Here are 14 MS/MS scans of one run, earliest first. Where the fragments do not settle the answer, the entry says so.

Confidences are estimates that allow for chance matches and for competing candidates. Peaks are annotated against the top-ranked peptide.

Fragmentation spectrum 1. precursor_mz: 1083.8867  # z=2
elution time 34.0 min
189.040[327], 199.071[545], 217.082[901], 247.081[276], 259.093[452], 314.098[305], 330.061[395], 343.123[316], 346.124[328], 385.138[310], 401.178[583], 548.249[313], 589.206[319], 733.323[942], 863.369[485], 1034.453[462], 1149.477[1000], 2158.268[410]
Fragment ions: 401.178 b3+ | 548.249 b4+ | 733.323 b6+ | 1034.453 b9+ | 1149.477 b10+ | 259.093 y2-H2O+ | 346.124 y3-H2O+ | 589.206 y6-H2O+ | 199.071 internal SE-H2O | 217.082 internal SE
Suggested sequence: REDFANETADDS(+79.97)EAGDSEE (45%); else REDFANETADDSEAGDS(+79.97)EE (40%)
Taxon: Klebsiella pneumoniae

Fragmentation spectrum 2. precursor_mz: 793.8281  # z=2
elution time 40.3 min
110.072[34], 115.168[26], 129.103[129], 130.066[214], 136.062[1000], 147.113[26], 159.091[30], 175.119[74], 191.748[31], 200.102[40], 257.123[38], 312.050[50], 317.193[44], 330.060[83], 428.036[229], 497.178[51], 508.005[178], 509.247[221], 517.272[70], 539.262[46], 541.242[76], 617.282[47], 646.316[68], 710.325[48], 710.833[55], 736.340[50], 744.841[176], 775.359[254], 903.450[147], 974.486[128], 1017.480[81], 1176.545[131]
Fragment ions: 175.119 y1+ | 317.193 y3+ | 517.272 y5+ | 646.316 y6+ | 775.359 y7+ | 903.450 y8+ | 974.486 y9+ | 1176.545 y11+ | 617.282 y12++ | 710.325 y13++ | 744.841 p-H3PO4++ | 159.091 imm(W)
Suggested sequence: S(+79.97)WGSDAKEEAEAAR (99%)
Monoisotopic mass: 1585.6410 Da
Share of listed intensity explained: 31%
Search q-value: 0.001

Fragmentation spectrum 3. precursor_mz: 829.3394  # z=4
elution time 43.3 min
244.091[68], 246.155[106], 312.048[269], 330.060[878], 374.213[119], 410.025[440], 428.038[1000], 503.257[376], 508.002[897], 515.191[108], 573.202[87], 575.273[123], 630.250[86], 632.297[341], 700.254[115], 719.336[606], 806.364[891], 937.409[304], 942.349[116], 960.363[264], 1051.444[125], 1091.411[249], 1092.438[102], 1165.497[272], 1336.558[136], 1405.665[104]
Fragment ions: 246.155 y2+ | 374.213 y3+ | 503.257 y4+ | 632.297 y5+ | 719.336 y6+ | 806.364 y7+ | 937.409 y8+ | 1051.444 y9+ | 1165.497 y11+ | 1336.558 y13+ | 630.250 b6+ | 960.363 b10+ | 1091.411 b11+ | 700.254 b7-NH3+ | 942.349 b10-H2O+ | 244.091 internal DQ
Suggested sequence: NASNDQSGEGMLGAGTGMDANGNGGNMSSEEQAR (90%)
Monoisotopic mass: 3313.3266 Da
Share of listed intensity explained: 51%
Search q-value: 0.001
Taxon: Klebsiella pneumoniae

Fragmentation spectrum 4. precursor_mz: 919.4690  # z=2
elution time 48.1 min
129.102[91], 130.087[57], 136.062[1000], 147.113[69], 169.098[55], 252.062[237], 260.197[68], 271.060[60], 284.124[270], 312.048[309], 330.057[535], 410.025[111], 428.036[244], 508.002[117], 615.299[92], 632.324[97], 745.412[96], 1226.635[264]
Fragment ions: 147.113 y1+ | 260.197 y2+ | 632.324 y5+ | 745.412 y6+ | 1226.635 y11+ | 129.102 y1-H2O+ | 130.087 y1-NH3+ | 615.299 y5-NH3+
Suggested sequence: LTPADNPNAQAIQDELK (90%)
Monoisotopic mass: 1836.9218 Da
Share of listed intensity explained: 22%
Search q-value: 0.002

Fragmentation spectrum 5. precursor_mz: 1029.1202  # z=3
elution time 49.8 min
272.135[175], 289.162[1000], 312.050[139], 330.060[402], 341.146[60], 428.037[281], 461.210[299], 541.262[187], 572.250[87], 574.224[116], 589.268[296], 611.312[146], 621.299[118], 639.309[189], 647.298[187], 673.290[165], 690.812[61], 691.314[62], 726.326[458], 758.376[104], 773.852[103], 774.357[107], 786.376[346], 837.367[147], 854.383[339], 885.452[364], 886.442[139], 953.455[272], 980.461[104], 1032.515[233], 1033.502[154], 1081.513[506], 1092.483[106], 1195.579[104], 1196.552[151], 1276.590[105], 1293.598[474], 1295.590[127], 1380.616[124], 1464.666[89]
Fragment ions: 289.162 y2+ | 461.210 y4+ | 589.268 y5+ | 726.326 y6+ | 854.383 y7+ | 953.455 y8+ | 1081.513 y10+ | 541.262 y10++ | 1196.552 y11+ | 1293.598 y12+ | 647.298 y12++ | 1380.616 y13+ | 690.812 y13++ | 639.309 b6+ | 786.376 b7+ | 885.452 b8+ | 1032.515 b9+ | 1195.579 b10+ | 272.135 y2-NH3+ | 837.367 y7-NH3+ | 621.299 b6-H2O+ | 611.312 a6+ | 341.146 internal PDGA | 691.314 y13++ M+1
Suggested sequence: VLSDSHFVFYNNT(+79.97)TSPDGAVQHQGDNR (45%); else VLSDSHFVFYNNTT(+79.97)SPDGAVQHQGDNR (35%); else VLSDSHFVFYNNTTS(+79.97)PDGAVQHQGDNR (15%)
Taxon: Klebsiella pneumoniae

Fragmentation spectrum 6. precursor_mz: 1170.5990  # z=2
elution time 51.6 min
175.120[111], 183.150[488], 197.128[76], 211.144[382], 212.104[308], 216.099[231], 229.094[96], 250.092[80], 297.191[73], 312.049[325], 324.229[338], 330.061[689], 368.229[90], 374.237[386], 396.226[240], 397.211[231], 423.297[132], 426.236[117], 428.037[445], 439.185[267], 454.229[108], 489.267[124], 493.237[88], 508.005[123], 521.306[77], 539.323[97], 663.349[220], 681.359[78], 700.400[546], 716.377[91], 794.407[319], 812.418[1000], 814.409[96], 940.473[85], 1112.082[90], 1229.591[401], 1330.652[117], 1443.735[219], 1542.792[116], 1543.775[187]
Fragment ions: 374.237 y3+ | 700.400 y7+ | 216.099 b2+ | 426.236 b4+ | 539.323 b5+ | 812.418 y8-NH3+ | 940.473 y9-NH3+ | 521.306 b5-H2O+ | 324.229 internal PII | 423.297 internal PIIV
Suggested sequence: SQPIIVVDGSGMQAQEPASALNK (60%)

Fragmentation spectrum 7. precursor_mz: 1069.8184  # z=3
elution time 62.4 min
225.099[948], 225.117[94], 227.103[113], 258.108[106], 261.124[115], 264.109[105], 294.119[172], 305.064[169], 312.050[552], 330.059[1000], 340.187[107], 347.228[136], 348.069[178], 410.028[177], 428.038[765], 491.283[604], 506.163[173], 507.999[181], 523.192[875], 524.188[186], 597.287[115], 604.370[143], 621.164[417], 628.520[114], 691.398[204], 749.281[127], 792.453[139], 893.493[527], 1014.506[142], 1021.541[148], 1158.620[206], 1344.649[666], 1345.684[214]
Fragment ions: 347.228 y3+ | 491.283 y5+ | 604.370 y6+ | 691.398 y7+ | 792.453 y8+ | 893.493 y9+ | 1021.541 y10+ | 1158.620 y11+ | 1344.649 y13+ | 225.099 b2+ | 621.164 b5+ | 294.119 b3-H3PO4+ | 523.192 b5-H3PO4+ | 749.281 b7-H3PO4+ | 227.103 internal PE | 258.108 internal QE | 305.064 internal HS(+79.97) | 340.187 internal PEL | 597.287 internal PELQE
Suggested sequence: SHS(+79.97)NDPELQEYLEQLGEHQTTSIGSSLK (80%); else S(+79.97)HSNDPELQEYLEQLGEHQTTSIGSSLK (10%)
Taxon: Klebsiella pneumoniae

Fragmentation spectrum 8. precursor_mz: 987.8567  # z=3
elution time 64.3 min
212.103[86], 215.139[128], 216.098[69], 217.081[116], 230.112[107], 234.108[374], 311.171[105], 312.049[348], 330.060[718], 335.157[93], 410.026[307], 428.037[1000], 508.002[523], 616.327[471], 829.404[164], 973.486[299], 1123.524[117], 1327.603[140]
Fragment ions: 234.108 y2+ | 335.157 y3+ | 616.327 y6+ | 973.486 y9+ | 216.098 y2-H2O+ | 217.081 y2-NH3+ | 311.171 b3-H2O+
Suggested sequence: VTQQTLTLTFNSGGVLTNIDNKPALTSQ (60%)

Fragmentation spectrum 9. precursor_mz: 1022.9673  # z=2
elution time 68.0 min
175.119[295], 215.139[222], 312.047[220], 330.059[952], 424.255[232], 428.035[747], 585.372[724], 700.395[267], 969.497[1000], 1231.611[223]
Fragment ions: 175.119 y1+ | 585.372 y5+ | 700.395 y6+ | 969.497 y9+ | 1231.611 y11+ | 215.139 a2+
Suggested sequence: ELLS(+79.97)QYDFPGDDTPIVR (50%); else ELLSQY(+79.97)DFPGDDTPIVR (40%)
Taxon: Klebsiella pneumoniae

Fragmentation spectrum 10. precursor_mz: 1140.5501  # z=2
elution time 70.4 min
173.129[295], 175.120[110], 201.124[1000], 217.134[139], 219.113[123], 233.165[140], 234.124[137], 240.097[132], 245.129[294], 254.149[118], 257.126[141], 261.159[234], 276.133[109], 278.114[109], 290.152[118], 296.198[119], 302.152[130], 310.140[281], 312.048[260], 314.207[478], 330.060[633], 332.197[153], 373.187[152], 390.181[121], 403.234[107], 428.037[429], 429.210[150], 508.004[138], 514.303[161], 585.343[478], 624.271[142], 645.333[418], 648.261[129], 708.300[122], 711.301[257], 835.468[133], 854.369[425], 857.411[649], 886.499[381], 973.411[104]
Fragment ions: 310.140 y2+ | 854.369 y7+ | 201.124 b2+ | 314.207 b3+ | 973.411 y8-H2O+ | 296.198 b3-H2O+ | 514.303 b5-H2O+ | 585.343 b6-H2O+ | 173.129 a2+ | 290.152 internal FAA | 332.197 internal LFA | 403.234 internal LFAA | 708.300 internal PDAFNY
Suggested sequence: TVLFAALSGSLDNHPDAFNYQ (60%)

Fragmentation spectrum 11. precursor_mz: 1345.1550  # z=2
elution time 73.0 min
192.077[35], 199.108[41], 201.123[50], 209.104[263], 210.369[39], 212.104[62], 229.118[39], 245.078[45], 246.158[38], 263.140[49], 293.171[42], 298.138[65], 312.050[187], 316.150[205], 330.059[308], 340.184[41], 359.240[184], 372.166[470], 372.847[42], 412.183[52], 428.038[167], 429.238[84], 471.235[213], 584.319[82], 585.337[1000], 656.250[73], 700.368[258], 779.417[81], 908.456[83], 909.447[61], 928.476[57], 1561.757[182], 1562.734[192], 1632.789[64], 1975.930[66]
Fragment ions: 779.417 y6+ | 908.456 y7+ | 1561.757 y13+ | 1632.789 y14+ | 209.104 b2+ | 372.166 b3+ | 471.235 b4+ | 584.319 b5+ | 928.476 b8+ | 298.138 internal EAP
Suggested sequence: AHYVLMNVEAPQEAIDELETNFR (90%)
Monoisotopic mass: 2688.2854 Da
Share of listed intensity explained: 32%
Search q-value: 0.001
Taxon: Klebsiella pneumoniae

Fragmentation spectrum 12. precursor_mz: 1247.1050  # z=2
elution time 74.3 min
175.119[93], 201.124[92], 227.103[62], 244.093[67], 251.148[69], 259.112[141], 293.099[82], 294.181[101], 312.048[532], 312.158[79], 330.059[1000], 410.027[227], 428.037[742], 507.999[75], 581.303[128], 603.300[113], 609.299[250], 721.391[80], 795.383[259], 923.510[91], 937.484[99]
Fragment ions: 294.181 y2+ | 721.391 y6+ | 609.299 b6+ | 795.383 b7+ | 581.303 a6+
Suggested sequence: GSDVLHWAEGELYVTDNEIAFK (60%)

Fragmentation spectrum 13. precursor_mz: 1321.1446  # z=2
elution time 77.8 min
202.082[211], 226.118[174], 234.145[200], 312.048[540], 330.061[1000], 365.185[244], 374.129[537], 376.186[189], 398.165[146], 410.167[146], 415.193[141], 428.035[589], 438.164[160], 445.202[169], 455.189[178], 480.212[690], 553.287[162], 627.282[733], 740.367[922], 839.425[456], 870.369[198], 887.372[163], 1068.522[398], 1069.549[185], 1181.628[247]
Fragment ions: 234.145 y2+ | 365.185 y3+ | 480.212 y4+ | 627.282 y5+ | 740.367 y6+ | 839.425 y7+ | 1068.522 y9+ | 1181.628 y10+ | 374.129 b4+ | 887.372 b9+ | 455.189 b5-H2O+ | 870.369 b9-NH3+ | 202.082 internal SN | 376.186 internal LFD | 415.193 internal VNSN
Suggested sequence: DSNGVNSNVTSGSLQLTQVLFDMSK (90%)
Monoisotopic mass: 2640.2701 Da
Share of listed intensity explained: 63%
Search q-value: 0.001
Taxon: Klebsiella pneumoniae

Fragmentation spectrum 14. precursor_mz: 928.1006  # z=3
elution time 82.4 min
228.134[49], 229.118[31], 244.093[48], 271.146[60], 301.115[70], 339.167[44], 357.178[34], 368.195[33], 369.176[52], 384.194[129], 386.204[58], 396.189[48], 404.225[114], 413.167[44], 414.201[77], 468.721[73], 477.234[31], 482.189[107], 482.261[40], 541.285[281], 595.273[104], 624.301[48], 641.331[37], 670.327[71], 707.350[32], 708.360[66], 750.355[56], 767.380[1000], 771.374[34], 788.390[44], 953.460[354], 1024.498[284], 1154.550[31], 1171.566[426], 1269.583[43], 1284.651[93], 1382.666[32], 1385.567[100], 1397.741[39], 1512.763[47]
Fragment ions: 404.225 y4+ | 541.285 y5+ | 271.146 y5++ | 670.327 y6+ | 767.380 y7+ | 384.194 y7++ | 953.460 y8+ | 477.234 y8++ | 1024.498 y9+ | 1171.566 y10+ | 1284.651 y11+ | 1397.741 y12+ | 1512.763 y13+ | 228.134 b3+ | 414.201 b5+ | 641.331 b7+ | 788.390 b8+ | 1385.567 b13+ | 750.355 y7-NH3+ | 468.721 y8-NH3++ | 1154.550 y10-NH3+ | 1269.583 y22-NH3++ | 396.189 b5-H2O+ | 624.301 b7-NH3+ | 771.374 b8-NH3+ | 386.204 a5+ | 229.118 internal DI | 244.093 internal GGE | 301.115 internal GGGE | 339.167 internal ELN-H2O | 357.178 internal ELN
Suggested sequence: LGGGELNFSS(+79.97)DIDLIFAWPEHGATR (60%); else LGGGELNFS(+79.97)SDIDLIFAWPEHGATR (40%)
Taxon: Klebsiella pneumoniae

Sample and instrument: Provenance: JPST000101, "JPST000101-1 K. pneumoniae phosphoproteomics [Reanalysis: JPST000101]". Sample: Klebsiella pneumoniae. The proteins underwent trypsin digestion. Instrument = TripleTOF 5600.